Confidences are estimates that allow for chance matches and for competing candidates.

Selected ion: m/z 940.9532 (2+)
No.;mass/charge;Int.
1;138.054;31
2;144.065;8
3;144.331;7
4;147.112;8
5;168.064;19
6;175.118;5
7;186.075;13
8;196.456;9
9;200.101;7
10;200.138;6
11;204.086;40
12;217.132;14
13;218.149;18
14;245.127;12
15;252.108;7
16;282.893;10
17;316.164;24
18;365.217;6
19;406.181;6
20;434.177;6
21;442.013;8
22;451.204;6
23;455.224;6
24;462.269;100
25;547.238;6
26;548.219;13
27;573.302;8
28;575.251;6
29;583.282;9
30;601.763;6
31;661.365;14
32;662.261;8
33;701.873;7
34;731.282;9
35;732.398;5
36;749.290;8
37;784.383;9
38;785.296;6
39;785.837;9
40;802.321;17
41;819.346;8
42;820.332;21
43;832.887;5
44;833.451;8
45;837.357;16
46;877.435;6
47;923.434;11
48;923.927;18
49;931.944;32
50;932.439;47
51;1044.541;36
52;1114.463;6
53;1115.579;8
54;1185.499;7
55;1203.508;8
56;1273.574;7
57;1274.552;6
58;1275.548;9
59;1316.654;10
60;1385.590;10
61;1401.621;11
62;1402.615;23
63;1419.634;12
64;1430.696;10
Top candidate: QANHNNSAPNTAAQPFAK
Reliability: 0.99
Elemental formula: C79H121N27O27; Calculated mass: 1879.8925 Da; Precursor mass error: -0.4 ppm; Bonds covered: 13 of 17; Source protein: Zyxin (zyx, A0A671WFN3); Position in protein: 246-263; Precursor neutral mass: 1879.892 Da
Ions assigned: 147.11 y1, 200.10 b2, 200.14 y2-H2O, 217.13 internal PF-CO, 218.15 y2, 245.13 internal PF, 252.11 internal NH, 316.16 internal PFA, 365.22 y3, 434.18 b4-NH3, 451.20 b4, 455.22 internal PNTAA, 462.27 y4, 547.24 b5-H2O, 548.22 b5-NH3, 573.30 y5-NH3, 575.25 b11++, 583.28 internal PNTAAQ, 601.76 b12-H2O++, 661.37 y6, 662.26 b6-NH3, 732.40 y7, 749.29 b7-NH3, 784.38 y15++, 819.35 b8-H2O, 820.33 b8-NH3, 832.89 y16-NH3++, 833.45 y8, 837.36 b8, 931.94 precursor-H2O++, 932.44 precursor-NH3++, 1044.54 y10, 1115.58 y11, 1203.51 b12-NH3, 1273.57 b13-H2O, 1274.55 b13-NH3, 1275.55 b13-NH3 13C, 1316.65 y13, 1401.62 b14-H2O, 1402.62 b14-NH3, 1419.63 b14, 1430.70 y14

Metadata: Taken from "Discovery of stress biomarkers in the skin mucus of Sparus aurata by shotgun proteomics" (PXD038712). Species: Sparus aurata. Conditions of this sample: material: skin mucus; treatment: hypoxia. Digestion of the proteins employed trypsin. Spectra from Q Exactive.